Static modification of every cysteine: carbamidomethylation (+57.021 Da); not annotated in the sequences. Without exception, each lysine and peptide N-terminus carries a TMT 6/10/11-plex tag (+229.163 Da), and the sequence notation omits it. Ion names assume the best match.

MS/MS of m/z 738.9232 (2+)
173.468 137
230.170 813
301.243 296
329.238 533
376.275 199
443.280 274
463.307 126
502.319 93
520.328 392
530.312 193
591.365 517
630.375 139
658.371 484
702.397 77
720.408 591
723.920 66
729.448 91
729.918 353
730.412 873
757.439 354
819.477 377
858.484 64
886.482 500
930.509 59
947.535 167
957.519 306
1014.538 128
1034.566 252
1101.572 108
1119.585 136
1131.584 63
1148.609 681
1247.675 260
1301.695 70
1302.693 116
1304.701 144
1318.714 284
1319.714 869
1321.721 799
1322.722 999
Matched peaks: 230.170 cleaved tag, 301.243 a1, 329.238 b1, 376.275 y1, 443.280 b2, 463.307 y2, 502.319 a3, 520.328 y3, 530.312 b3, 591.365 y4, 630.375 a4, 658.371 b4, 702.397 y5-H2O, 720.408 y5, 729.448 a5, 729.918 prec-H2O^2, 730.412 prec-NH3^2, 757.439 b5, 819.477 y6, 858.484 a6, 886.482 b6, 930.509 y7-NH3, 947.535 y7, 957.519 b7, 1014.538 b8, 1034.566 y8, 1101.572 b9, 1131.584 y9-NH3, 1148.609 y9
Peptide: VNSQVEAGSK
Match confidence: confident
Calculated mass: 1475.8350 Da | Precursor error: -2.1 ppm | Cleavages seen: 9 of 9 | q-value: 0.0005 | From protein: Mitochondrial outer membrane protein porin (CTHT_0063120, G0SEB1) | Species: Chaetomium thermophilum | Precursor neutral mass: 1475.832 Da | Residues whose order the peaks leave open: none

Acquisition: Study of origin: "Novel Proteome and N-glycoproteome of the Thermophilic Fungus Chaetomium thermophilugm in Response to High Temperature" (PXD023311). The biological source of the sample is Thermochaetoides thermophila. Sample details: strain: CGMCC 3.17990; material: mycelium; medium: CCM medium; time: 3 days growth; temperature: 30, 50 and 55 °C mixed in one TMT set; fraction: 16. Cleavage enzyme: trypsin. Instrument used: Q Exactive Plus. Fragmentation used: HCD.